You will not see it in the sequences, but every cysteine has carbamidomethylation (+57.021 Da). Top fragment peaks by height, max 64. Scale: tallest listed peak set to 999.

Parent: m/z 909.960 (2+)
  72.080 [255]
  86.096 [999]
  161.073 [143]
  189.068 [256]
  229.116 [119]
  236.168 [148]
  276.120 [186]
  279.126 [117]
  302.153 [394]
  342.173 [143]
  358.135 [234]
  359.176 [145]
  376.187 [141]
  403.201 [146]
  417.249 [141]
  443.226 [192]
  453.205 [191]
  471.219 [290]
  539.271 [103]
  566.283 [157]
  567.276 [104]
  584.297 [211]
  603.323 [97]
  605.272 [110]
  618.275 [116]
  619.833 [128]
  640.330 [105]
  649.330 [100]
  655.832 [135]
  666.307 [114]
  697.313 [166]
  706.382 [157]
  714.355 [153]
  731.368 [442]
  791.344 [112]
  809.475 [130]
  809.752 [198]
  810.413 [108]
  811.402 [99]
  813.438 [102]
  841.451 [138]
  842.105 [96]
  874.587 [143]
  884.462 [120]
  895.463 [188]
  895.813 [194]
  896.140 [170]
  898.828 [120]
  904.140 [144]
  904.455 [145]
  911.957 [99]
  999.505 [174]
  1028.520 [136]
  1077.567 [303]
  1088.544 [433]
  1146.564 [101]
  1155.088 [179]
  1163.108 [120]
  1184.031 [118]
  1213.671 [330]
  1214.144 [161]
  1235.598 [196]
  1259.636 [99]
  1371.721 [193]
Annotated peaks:
| m/z | ion |
|---|---|
| 276.120 | y3 +ADA |
| 605.272 | y6 +TLD |
| 1088.544 | y11 |
| 1235.598 | y12 +F |
| 358.135 | b3 +ENN |
| 471.219 | b4 +I |
| 584.297 | b5 +L |
| 731.368 | b6 +F |
| 453.205 | b4-H2O |
| 566.283 | b5-H2O |
| 567.276 | b5-NH3 |
| 714.355 | b6-NH3 |
| 810.413 | b7-H2O |
| 811.402 | b7-NH3 |
| 443.226 | a4 |
| 342.173 | internal-NNI |
| 72.080 | imm V |
| 86.096 | imm L/I |
Best hit: ENNILFPTVVSTLDADA [0.90]
Intensity explained: 39%
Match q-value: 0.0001
Neutral mass: 1817.905 Da

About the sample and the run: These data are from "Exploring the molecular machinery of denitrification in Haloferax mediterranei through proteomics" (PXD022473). Sample origin: Haloferax mediterranei ATCC 33500. Membrane pellet solubilised with Triton X-100, enriched by DEAE-Sepharose then Q-Sepharose; TCA precipitation, reduction, alkylation, trypsin in-solution digestion, C18 desalting; Agilent 1290 LC with AdvanceBio peptide mapping column, 6550 QTOF, positive ESI, Auto MS/MS top 20. Recorded for this sample: strain: R-4 (ATCC 33500); material: membrane fraction (detergent micelles); genotype: wild type; treatment: anaerobic with 50 mM nitrate (denitrifying); time: 6 days anaerobic incubation; medium: 20% salt water with 0.5% yeast extract; extract: Triton X-100 solubilised membrane proteins; method: reversed-phase peptide LC, positive ESI QTOF, Auto MS/MS. Proteins were cut into peptides with trypsin. The fragmentation method was CID.